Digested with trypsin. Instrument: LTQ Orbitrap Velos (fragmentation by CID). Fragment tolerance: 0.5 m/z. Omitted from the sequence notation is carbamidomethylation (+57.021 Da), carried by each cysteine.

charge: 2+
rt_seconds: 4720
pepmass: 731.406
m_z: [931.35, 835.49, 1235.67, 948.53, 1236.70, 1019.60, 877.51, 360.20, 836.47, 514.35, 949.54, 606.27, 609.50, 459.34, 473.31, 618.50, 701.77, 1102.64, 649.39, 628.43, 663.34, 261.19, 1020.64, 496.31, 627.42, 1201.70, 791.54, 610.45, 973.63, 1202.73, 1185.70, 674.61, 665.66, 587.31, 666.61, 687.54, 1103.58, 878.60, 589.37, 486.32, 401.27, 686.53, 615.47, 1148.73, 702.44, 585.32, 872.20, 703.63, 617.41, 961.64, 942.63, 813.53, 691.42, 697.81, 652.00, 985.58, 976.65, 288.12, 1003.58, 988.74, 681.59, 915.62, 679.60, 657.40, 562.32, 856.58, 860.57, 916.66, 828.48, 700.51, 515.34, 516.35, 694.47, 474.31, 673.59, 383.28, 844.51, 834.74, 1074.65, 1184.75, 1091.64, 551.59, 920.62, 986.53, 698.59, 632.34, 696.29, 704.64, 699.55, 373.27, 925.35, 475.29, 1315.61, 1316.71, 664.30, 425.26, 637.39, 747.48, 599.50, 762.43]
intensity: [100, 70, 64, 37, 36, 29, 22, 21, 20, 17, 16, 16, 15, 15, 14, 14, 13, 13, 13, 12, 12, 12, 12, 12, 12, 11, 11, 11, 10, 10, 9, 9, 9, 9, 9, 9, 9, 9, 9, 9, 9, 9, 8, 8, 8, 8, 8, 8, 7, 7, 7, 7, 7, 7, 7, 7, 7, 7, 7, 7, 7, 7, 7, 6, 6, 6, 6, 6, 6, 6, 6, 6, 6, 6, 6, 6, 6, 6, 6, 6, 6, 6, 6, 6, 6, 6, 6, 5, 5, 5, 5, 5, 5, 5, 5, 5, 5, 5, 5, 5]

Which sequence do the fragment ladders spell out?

Neutral precursor mass: 1460.797 Da, from m/z 731.406 at charge 2+.

Beginning at water plus a proton (19.018), read the y ions from the C-terminus:
y2 261.19: +242.17 = perhaps E + L/I, or K/Q + N (order unknown)
y3 360.20: +99.01 = V
y4 459.34: +99.14 = V
y5 606.27: +146.93 = F
y7 835.49: +229.22 = perhaps D + N, or K/Q + T (order unknown)
y8 948.53: +113.04 = L/I
y9 1019.60: +71.07 = A
y10 1148.73: +129.13 = E
y11 1235.67: +86.94 = S
Going from the last y ion to the whole peptide (MH+): 226.13 = perhaps E + P, or L/I + L/I (order unknown)

The b ions, taken from the N-terminus, build up from a proton (1.007):
b 514.35: +513.34 = a gap, left open
b 627.42: +113.07 = L/I
b 856.58: +229.16 = perhaps D + N, or K/Q + T (order unknown)
b 1003.58: +147.00 = F
b 1102.64: +99.06 = V
b 1201.70: +99.06 = V
Gap from the last b ion to MH+ - H2O: 242.09 = perhaps E + L/I, or K/Q + N (order unknown)

Reading, N- to C-terminus: [gap 226.13]SEAL[gap 229.16]FVV[gap 242.17] (unresolved stretches are given as masses). L stands for leucine or isoleucine, which have the same mass.

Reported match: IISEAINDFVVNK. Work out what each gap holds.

226.13: II, 226.168 by calculation
229.16: ND, 229.070 by calculation
242.17: NK, 242.138 by calculation
Whole peptide: calculated 1460.787 Da, measured 1460.797.

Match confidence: high, 90%
Ions assigned: 835.49 y7; 1235.67 y11; 948.53 y8; 1236.70 y11 iso1; 1019.60 y9; 360.20 y3; 836.47 y7 iso1; 514.35 b5; 949.54 y8 iso1; 606.27 y5; 609.50 b6-H2O or y11-H2O++; 459.34 y4; 618.50 y11++; 1102.64 b10; 261.19 y2; 1020.64 y9 iso1; 496.31 b5-H2O; 627.42 b6; 1201.70 b11; 1202.73 b11 iso1; 1103.58 b10 iso1; 589.37 y5-NH3; 486.32 a5; 1148.73 y10; 985.58 b9-H2O; 1003.58 b9; 856.58 b8; 828.48 a8; 515.34 b5 iso1; 1074.65 a10; 1184.75 b11-NH3; 425.26 b4-H2O